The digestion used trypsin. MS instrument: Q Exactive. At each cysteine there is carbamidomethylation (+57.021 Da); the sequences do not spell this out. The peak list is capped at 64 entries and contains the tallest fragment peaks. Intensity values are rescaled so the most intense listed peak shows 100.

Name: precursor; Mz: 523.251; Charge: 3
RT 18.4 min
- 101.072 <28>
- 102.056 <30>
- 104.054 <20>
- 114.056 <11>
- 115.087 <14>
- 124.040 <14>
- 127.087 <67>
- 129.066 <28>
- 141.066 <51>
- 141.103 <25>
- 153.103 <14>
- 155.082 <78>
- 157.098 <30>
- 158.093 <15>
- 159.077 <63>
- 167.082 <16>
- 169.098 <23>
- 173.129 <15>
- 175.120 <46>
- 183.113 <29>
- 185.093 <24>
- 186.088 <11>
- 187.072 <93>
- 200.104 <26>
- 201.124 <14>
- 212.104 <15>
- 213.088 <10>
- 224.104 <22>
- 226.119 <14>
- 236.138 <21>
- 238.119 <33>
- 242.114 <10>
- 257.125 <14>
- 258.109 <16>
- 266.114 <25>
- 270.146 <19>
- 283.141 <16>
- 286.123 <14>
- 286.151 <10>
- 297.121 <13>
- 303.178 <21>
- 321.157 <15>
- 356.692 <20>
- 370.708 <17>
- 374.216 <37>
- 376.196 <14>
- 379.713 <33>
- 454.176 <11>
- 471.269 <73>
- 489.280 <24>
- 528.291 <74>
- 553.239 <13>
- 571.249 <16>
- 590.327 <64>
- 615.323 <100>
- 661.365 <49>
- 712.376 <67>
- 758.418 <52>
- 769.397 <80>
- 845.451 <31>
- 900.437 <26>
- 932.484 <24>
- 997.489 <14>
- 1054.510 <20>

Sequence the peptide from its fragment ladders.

Neutral mass 1566.731 Da (precursor m/z 523.251, 3+).

Series: y; read from: C-terminus; start: water plus a proton (19.018):
y1 175.120: +156.102 = R
y? 303.178: +128.058 = a gap that could be Q, or A + G
y? 374.216: +71.038 = A
y? 471.269: +97.053 = P
y? 528.291: +57.022 = G
y? 615.323: +87.032 = S
y? 712.376: +97.053 = P
y? 769.397: +57.021 = G
y? 900.437: +131.040 = M
y? 997.489: +97.052 = P
y? 1054.510: +57.021 = G
MH+ minus the last y ion: 513.23 = an unassigned stretch

Start at 1.007 (a proton) and follow the b series from the N-terminus:
b? 187.072: +186.065 = a gap that could be W, or A + D, or E + G
b? 258.109: +71.037 = A
b? 571.249: +313.140 = an unassigned stretch

b 258.109 plus y 1054.510 differs from the neutral mass plus two protons by 256.13 = tentatively Q + Q

The steps fix {186.065}A{256.13}GPMGPSGPA{128.058}R, where a mass stands for residues that they leave open.

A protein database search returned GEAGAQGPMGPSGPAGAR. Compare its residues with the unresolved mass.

The gap of 186.065 is GE, calculated 186.064.
The gap of 256.13 is GAQ, calculated 256.117.
The gap of 128.058 is GA, calculated 128.059.
The peptide's calculated mass is 1566.721 Da.

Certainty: 0.99
Fragment annotation:
* 175.120 = y1
* 303.178 = y3
* 374.216 = y4
* 471.269 = y5
* 236.138 = y5^2
* 528.291 = y6
* 615.323 = y7
* 712.376 = y8
* 356.692 = y8^2
* 769.397 = y9
* 900.437 = y10
* 997.489 = y11
* 1054.510 = y12
* 187.072 = b2
* 258.109 = b3
* 571.249 = b7
* 158.093 = y1-17
* 286.151 = y3-17
* 376.196 = y9-18^2
* 297.121 = b4-18
* 553.239 = b7-18
* 159.077 = a2
* 127.087 = internal-GP-28
* 129.066 = internal-AG
* 141.103 = internal-PA-28
* 155.082 = internal-GP
* 157.098 = internal-PS-28
* 167.082 = internal-PS-18
* 169.098 = internal-PA
* 185.093 = internal-PS
* 186.088 = internal-QG
* 200.104 = internal-AQ
* 224.104 = internal-GPS-18
* 226.119 = internal-GPA
* 242.114 = internal-GPS
* 257.125 = internal-GAQ
* 283.141 = internal-QGP
* 286.123 = internal-GPM
* 101.072 = Imm-Q
* 102.056 = Imm-E
* 104.054 = Imm-M
Likely also present: LSSPATLNSR [z=2] - b2 201.124, y4 489.280, y5 590.327, y6 661.365, y7 758.418, y8 845.451, y9 932.484